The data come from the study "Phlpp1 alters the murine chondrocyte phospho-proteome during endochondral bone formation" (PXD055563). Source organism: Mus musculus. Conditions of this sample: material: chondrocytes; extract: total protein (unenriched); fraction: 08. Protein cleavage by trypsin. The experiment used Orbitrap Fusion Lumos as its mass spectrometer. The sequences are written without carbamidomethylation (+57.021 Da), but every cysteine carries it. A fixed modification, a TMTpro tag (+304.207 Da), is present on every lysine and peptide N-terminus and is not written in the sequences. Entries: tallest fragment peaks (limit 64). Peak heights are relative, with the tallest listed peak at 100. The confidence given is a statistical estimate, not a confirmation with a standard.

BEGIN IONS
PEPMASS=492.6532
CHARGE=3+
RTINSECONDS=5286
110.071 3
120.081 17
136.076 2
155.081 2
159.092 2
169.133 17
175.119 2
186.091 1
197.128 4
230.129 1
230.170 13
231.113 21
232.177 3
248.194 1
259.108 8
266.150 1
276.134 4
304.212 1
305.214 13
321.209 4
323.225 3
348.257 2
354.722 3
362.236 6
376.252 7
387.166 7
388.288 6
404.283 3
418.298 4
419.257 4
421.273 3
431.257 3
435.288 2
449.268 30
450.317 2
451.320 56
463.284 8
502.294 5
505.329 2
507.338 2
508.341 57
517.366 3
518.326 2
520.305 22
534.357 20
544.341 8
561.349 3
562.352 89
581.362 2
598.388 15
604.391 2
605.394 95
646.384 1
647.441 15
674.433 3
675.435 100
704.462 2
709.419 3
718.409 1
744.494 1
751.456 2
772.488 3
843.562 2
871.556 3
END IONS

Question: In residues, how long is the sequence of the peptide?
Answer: Its length is 9 residues.

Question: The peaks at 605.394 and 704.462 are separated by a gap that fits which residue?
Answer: Difference 99.068, in line with valine (V) (residue mass 99.068).

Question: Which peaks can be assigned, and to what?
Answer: y_1 +K at 451.32, y_2 +G at 508.34, y_3 +P at 605.39, y_4 +V at 704.46, b_1 +G at 362.24, b_2 +S at 449.27, b_3 +L at 562.35, b_4 +L at 675.44, b_5 +P at 772.49, b_6 +V at 871.56, b_2-H2O at 431.26, b_3-H2O at 544.34, a_2 at 421.27, a_3 at 534.36, a_4 at 647.44, a_5 at 744.49, a_6 at 843.56, int(PG) at 155.08, int(PV-CO) at 169.13, int(PV) at 197.13, whole tag at 305.21

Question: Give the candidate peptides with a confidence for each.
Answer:
* GSLLPVPGK, 99%

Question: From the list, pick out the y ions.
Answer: y1, y2, y3 and y4.